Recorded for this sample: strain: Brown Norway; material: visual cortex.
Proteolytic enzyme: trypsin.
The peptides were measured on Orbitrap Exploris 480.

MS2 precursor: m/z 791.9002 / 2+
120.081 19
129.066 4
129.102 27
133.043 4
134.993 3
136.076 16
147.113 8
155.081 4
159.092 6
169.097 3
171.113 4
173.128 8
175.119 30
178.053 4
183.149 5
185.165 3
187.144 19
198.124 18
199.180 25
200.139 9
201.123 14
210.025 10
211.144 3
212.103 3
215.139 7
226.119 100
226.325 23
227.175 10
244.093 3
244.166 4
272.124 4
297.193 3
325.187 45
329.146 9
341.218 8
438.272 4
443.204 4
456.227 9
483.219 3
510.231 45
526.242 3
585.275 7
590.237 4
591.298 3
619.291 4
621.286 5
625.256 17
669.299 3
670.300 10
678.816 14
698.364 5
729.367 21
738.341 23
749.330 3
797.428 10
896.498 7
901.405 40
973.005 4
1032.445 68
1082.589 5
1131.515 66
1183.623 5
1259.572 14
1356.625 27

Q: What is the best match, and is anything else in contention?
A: LLPQVMYLDGYDR (0.99)

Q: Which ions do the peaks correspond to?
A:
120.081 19 none
129.066 4 none
129.102 27 none
133.043 4 none
134.993 3 none
136.076 16 Y immonium
147.113 8 none
155.081 4 none
159.092 6 none
169.097 3 none
171.113 4 none
173.128 8 none
175.119 30 y1
178.053 4 none
183.149 5 LP-CO internal
185.165 3 none
187.144 19 none
198.124 18 PQ-CO internal
199.180 25 a2
200.139 9 none
201.123 14 none
210.025 10 none
211.144 3 LP internal
212.103 3 none
215.139 7 none
226.119 100 PQ internal
226.325 23 none
227.175 10 b2
244.093 3 none
244.166 4 none
272.124 4 none
297.193 3 none
325.187 45 PQV internal
329.146 9 none
341.218 8 none
438.272 4 LPQV internal
443.204 4 none
456.227 9 PQVM internal
483.219 3 none
510.231 45 y4
526.242 3 none
585.275 7 none
590.237 4 none
591.298 3 none
619.291 4 PQVMY internal
621.286 5 y10-H2O 2+
625.256 17 y5
669.299 3 none
670.300 10 y11-NH3 2+
678.816 14 y11 2+
698.364 5 none
729.367 21 none
738.341 23 y6
749.330 3 none
797.428 10 none
896.498 7 none
901.405 40 y7
973.005 4 none
1032.445 68 y8
1082.589 5 none
1131.515 66 y9
1183.623 5 none
1259.572 14 y10
1356.625 27 y11

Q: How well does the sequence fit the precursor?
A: The calculated value is m/z 791.9003, and the resulting error is -0.2 ppm.

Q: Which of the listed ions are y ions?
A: y1, y4, y5, y6, y7, y8, y9, y10 and y11.

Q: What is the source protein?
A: Acidic leucine-rich nuclear phosphoprotein 32 family member A (Anp32a, P49911), residues 138 to 150.

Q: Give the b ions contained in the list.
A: b2.